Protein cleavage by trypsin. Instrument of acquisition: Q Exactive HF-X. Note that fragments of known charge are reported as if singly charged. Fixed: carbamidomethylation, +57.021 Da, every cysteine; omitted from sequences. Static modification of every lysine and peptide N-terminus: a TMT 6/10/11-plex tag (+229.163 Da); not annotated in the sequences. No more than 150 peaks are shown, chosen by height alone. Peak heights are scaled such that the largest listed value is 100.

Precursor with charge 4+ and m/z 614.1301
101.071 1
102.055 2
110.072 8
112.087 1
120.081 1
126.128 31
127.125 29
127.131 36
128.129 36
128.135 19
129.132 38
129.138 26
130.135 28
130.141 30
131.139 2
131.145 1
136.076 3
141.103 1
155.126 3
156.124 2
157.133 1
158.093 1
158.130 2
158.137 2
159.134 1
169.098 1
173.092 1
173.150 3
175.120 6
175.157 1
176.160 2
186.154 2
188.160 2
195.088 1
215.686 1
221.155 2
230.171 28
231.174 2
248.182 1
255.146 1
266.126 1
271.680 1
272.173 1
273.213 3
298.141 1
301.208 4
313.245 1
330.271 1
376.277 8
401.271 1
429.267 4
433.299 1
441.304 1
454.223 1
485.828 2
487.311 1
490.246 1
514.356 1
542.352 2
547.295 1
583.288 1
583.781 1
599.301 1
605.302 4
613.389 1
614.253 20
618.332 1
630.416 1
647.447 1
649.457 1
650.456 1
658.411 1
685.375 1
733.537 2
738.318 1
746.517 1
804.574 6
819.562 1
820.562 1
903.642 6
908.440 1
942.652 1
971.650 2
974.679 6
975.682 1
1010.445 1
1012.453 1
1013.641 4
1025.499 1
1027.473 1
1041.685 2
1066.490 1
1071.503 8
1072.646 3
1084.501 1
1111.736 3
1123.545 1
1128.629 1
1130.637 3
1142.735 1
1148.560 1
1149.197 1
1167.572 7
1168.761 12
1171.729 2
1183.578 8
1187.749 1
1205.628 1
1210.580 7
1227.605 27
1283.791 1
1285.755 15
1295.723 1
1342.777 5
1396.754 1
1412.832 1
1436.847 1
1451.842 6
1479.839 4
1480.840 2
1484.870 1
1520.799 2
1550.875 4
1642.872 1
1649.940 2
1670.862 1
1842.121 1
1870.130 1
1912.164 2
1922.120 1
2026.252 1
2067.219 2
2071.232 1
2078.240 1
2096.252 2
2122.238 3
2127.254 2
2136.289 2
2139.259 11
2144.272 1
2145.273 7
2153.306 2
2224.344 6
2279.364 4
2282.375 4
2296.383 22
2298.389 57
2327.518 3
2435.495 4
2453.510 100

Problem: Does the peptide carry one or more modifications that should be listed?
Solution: No, none to report.

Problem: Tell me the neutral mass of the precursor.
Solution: 2452.491 Da, where the mass equals 4 times (m/z − 1.00728).

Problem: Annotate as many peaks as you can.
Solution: 376.28 = y1 +K | 733.54 = y2 +K | 804.57 = y3 +A | 903.64 = y4 +V | 974.68 = y5 +A | 1111.74 = y6 +H | 1168.76 = y7 +G | 1283.79 = y8 +D | 1412.83 = y9 +E | 1912.16 = y12 +AKA | 2153.31 = y14 +QL | 301.21 = b1 +A | 429.27 = b2 +Q | 542.35 = b3 +L | 485.83 = b5(2+) +AK | 1041.69 = b6 +A | 1285.76 = b8 +ED | 1342.78 = b9 +G | 1479.84 = b10 +H | 1550.88 = b11 +A | 1649.94 = b12 +V | 2078.24 = b14 +AK | 2136.29 = y14-NH3 | 273.21 = a1 | 401.27 = a2 | 514.36 = a3 | 1451.84 = a10 | 2453.51 = parent | 266.13 = internal-GHA | 101.07 = imm(Q) | 102.06 = imm(E) | 110.07 = imm(H) | 230.17 = cleaved tag | 126.13 = reporter | 127.13 = reporter | 127.13 = reporter | 128.13 = reporter | 128.14 = reporter | 129.13 = reporter | 129.14 = reporter | 130.14 = reporter | 130.14 = reporter | 131.14 = reporter | 131.15 = reporter | 231.17 = cleaved tag+i | 975.68 = y5+i | 1480.84 = b10+i

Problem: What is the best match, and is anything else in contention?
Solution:
1. AQLAKAEDGHAVAKK [very strong]

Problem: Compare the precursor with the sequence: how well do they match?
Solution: m/z (calc) = 614.1307; error = -1.0 ppm.